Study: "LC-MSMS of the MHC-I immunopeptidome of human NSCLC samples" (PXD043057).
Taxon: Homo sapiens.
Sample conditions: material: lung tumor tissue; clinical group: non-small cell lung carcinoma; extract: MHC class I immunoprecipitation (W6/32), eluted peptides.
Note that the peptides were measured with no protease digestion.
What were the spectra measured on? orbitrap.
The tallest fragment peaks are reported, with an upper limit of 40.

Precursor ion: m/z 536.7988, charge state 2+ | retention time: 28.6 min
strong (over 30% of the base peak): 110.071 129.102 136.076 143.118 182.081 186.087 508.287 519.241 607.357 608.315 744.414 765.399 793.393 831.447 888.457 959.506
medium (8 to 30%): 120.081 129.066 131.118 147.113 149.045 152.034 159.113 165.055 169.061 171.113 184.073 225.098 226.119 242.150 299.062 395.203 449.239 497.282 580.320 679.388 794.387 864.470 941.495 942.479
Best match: IQSHVIRGY
P(correct): 99%
Modifications: none; Elemental formula: C48H77N15O13; Monoisotopic mass: 1071.5825 Da; Error: +0.5 ppm; Explained intensity: 43%; Source protein: Pyridoxal kinase (PDXK, O00764); Position in protein: 10-18; Taxon: Homo sapiens; Measured neutral mass: 1071.583 Da
Peak assignments: immonium H 110.071, immonium Y 136.076, y1 182.081, int(SH) 225.098, b2 242.150, y3 395.203, y4 508.287, y5 607.357, y6 744.414, y7 831.447, y8-H2O 941.495, y8-NH3 942.479, y8 959.506